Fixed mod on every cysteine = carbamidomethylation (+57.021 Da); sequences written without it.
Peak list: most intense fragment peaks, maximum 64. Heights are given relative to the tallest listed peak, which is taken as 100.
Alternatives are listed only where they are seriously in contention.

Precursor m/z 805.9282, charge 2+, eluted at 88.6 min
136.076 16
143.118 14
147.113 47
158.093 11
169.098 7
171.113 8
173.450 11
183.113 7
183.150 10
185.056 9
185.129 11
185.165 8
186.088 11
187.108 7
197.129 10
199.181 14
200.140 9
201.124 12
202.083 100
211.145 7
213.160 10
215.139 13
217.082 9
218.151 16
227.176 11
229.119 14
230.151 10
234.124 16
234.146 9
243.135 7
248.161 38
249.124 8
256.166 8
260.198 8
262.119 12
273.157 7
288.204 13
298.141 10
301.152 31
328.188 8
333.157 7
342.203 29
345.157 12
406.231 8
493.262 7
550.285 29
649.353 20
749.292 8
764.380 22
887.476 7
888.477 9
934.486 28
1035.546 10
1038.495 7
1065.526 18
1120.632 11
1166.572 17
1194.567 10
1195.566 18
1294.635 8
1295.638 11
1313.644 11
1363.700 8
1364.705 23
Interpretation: GLIGFRNEFLTDTK
Estimated confidence: 90%
Mods: none
Chemical formula: C73H115N19O22
Calculated monoisotopic mass: 1609.8464 Da
From protein: Large ribosomal subunit assembly factor BipA (typA, D5RAP1)
Location: 447-460
Organism: Fusobacterium nucleatum
Peak labels: a2 143.118; y1 147.113; b2 171.113; y2-H2O 230.151; y2 248.161; b8 887.476; b12 1363.700

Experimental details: The sample originates from Fusobacterium nucleatum subsp. nucleatum ATCC 23726. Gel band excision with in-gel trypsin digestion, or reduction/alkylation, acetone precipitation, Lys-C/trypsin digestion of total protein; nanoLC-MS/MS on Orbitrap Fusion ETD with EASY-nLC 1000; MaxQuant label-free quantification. Experimental condition: strain: ATCC 23726; material: cells; genome: NZ_CP028109.1. The protease here was trypsin. Fragment spectra were generated by HCD and measured on Orbitrap Fusion.